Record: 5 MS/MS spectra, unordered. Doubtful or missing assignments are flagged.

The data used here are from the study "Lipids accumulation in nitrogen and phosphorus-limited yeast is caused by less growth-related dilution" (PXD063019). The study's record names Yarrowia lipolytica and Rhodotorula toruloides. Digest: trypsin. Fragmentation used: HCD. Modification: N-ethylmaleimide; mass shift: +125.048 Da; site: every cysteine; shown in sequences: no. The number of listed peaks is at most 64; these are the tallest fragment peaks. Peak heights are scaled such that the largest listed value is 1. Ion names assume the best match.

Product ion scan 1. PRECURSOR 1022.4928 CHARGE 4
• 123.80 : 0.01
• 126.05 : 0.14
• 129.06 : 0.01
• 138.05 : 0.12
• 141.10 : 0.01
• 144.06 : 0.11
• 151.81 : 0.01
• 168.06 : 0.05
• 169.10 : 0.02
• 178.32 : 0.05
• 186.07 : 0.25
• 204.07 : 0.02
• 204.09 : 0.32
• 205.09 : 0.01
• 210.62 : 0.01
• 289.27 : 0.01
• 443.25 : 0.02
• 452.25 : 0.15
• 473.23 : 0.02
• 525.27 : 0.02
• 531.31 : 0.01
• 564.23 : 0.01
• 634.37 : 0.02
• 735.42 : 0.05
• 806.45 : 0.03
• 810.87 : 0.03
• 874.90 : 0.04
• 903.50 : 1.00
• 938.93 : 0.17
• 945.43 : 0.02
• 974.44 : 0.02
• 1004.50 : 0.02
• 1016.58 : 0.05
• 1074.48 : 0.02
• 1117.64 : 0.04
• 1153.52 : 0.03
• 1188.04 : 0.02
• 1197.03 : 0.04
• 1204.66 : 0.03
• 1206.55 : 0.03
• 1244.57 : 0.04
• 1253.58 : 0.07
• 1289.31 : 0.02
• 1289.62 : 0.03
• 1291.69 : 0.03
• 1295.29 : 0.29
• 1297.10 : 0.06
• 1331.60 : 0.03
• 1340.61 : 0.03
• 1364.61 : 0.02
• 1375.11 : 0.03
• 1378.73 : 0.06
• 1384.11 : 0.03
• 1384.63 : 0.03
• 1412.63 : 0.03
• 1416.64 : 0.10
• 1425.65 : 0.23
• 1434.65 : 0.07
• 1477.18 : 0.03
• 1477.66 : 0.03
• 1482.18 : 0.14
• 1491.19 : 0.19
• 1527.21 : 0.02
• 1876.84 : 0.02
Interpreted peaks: 634.37 = y5+, 735.42 = y6+ +T, 806.45 = y7+ +A, 903.50 = y8+ +P, 452.25 = y8++, 1016.58 = y9+ +I, 1117.64 = y10+ +T, 1204.66 = y11+ +S, 1291.69 = y12+ +S, 1378.73 = y13+ +S, 525.27 = b5+, 1206.55 = b12+, 1364.61 = b14+ +SA, 810.87 = b16++ +QQ, 874.90 = b17++ +Q, 1876.84 = b18+ +Q, 938.93 = b18++, 1074.48 = b21++ +PSS, 1153.52 = b23++ +SA, 1197.03 = b24++ +S, 1253.58 = b25++ +L, 1297.10 = b26++ +S, 1340.61 = b27++ +S, 1384.11 = b28++ +S, 1434.65 = b29++ +T, 1491.19 = b30++ +I, 443.25 = y8-H2O++, 1188.04 = b24-H2O++, 1244.57 = b25-H2O++, 1331.60 = b27-H2O++, 1375.11 = b28-H2O++, 1425.65 = b29-H2O++, 1482.18 = b30-H2O++, 138.05 = ox HexNAc fragment, 144.06 = ox HexNAc fragment, 168.06 = ox HexNAc-2H2O, 186.07 = ox HexNAc-H2O, 204.09 = ox HexNAc, 1295.29 = Y0+++, 141.10 = internal-PA-CO, 169.10 = internal-PA
Candidates:
  SPSPRPHSTGSDSAQQQQPSSSASLSSSTIPATAQFLR with O-linked sugar of composition HexNAc1 (+203.079 Da); the site is not settled - 0.90

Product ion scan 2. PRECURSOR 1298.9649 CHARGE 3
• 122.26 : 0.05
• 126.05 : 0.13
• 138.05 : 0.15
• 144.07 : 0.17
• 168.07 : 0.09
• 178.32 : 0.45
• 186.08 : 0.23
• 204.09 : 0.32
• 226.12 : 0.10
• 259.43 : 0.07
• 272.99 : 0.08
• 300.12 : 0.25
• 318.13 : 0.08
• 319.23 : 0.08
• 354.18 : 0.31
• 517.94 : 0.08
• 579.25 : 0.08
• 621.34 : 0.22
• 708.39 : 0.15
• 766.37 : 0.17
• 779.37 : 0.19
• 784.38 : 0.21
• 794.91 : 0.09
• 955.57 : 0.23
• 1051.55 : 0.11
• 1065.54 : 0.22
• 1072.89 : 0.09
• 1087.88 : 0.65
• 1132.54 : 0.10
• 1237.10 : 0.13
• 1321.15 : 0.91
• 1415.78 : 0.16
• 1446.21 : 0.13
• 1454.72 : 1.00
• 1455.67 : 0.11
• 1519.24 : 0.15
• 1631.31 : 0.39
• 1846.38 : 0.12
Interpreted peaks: no ion series assigned
Candidates: unknown

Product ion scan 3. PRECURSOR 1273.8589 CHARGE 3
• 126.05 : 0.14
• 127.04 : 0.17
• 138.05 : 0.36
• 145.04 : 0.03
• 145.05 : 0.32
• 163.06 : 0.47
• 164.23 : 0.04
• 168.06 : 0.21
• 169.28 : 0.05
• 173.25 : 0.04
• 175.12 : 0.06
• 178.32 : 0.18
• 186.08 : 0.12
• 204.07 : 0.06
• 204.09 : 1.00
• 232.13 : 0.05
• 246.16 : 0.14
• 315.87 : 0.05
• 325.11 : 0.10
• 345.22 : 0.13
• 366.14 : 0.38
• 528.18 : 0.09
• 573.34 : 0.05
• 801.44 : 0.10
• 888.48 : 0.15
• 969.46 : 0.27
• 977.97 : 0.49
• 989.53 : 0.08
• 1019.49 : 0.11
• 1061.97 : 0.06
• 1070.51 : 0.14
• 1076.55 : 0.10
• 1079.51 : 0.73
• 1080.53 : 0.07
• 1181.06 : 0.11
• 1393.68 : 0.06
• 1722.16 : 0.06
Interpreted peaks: 175.12 = y1+ +R, 246.16 = y2+ +A, 345.22 = y3+ +V, 573.34 = y5+ +EV, 801.44 = y7+ +LD, 888.48 = y8+ +S, 989.53 = y9+ +T, 1076.55 = y10+ +S, 138.05 = ox HexNAc fragment, 168.06 = ox HexNAc-2H2O, 186.08 = ox HexNAc-H2O, 204.09 = ox HexNAc, 366.14 = ox HexHexNAc, 528.18 = ox Hex2HexNAc, 977.97 = Y0++, 1079.51 = Y1++, 1181.06 = Y2++
Candidates:
  FTTSAQEN(+1864.63)STSLDEVVAR - 0.90
Chemical formula: C151H247N25O88

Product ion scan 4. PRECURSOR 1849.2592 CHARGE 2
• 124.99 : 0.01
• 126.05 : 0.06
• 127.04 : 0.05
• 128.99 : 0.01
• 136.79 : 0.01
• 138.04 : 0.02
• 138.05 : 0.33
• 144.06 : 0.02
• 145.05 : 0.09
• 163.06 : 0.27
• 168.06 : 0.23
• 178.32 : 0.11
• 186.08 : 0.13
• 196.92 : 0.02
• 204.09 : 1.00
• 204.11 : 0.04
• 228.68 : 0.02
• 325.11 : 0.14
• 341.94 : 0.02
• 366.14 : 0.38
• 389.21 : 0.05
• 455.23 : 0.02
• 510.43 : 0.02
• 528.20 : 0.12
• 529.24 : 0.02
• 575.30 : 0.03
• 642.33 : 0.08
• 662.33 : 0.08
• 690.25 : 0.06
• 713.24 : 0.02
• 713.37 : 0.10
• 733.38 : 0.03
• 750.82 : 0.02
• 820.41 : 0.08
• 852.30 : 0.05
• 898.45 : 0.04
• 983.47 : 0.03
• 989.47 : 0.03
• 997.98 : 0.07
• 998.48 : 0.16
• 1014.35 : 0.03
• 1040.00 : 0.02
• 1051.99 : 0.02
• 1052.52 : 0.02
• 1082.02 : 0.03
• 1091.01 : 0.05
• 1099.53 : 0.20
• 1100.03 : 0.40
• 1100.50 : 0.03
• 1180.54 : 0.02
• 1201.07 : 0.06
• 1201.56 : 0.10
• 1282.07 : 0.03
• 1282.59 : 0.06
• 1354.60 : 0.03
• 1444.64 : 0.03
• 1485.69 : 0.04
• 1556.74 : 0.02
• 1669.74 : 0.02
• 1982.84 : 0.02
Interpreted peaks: 389.21 = y3+ +NQK, 575.30 = y4+ +W, 662.33 = y5+ +S, 733.38 = y6+ +A, 820.41 = y7+ +S, 983.47 = y8+ +Y, 1282.59 = y11+ +GQN, 529.24 = b5+, 642.33 = b6+ +L, 713.37 = b7+ +A, 898.45 = b9+ +GQ, 138.05 = ox HexNAc fragment, 144.06 = ox HexNAc fragment, 168.06 = ox HexNAc-2H2O, 186.08 = ox HexNAc-H2O, 204.09 = ox HexNAc, 366.14 = ox HexHexNAc, 528.20 = ox Hex2HexNAc, 997.98 = Y0++, 1099.53 = Y1++, 1201.07 = Y2++, 1282.07 = Y3++, 998.48 = Y0++ isotope, 1100.03 = Y1++ isotope
Candidates:
  GGEVWLAGQN(+1702.58)YSASWNQK - 0.90
Chemical formula: C153H233N27O78
Organism: Rhodotorula toruloides

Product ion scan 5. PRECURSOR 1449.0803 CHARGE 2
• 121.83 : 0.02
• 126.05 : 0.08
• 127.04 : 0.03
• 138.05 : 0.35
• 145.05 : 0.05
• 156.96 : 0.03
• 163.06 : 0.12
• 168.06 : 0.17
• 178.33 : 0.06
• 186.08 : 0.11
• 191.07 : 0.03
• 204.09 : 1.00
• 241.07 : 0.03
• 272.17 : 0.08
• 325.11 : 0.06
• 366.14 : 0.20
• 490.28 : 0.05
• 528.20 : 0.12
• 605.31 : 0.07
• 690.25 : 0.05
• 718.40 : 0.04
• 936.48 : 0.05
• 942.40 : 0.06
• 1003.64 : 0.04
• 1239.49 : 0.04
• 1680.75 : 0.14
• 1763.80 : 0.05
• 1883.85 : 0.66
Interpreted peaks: 272.17 = y2+ +PR, 490.28 = y4+ +AF, 605.31 = y5+ +D, 718.40 = y6+ +L, 936.48 = y8+ +SM, 138.05 = ox HexNAc fragment, 168.06 = ox HexNAc-2H2O, 186.08 = ox HexNAc-H2O, 204.09 = ox HexNAc, 366.14 = ox HexHexNAc, 528.20 = ox Hex2HexNAc, 942.40 = Y1++, 1680.75 = Y0+, 1883.85 = Y1+
Candidates:
  DCVTN(+1216.42)SSMLDAFPR - 0.90
Chemical formula: C116H185N21O60S2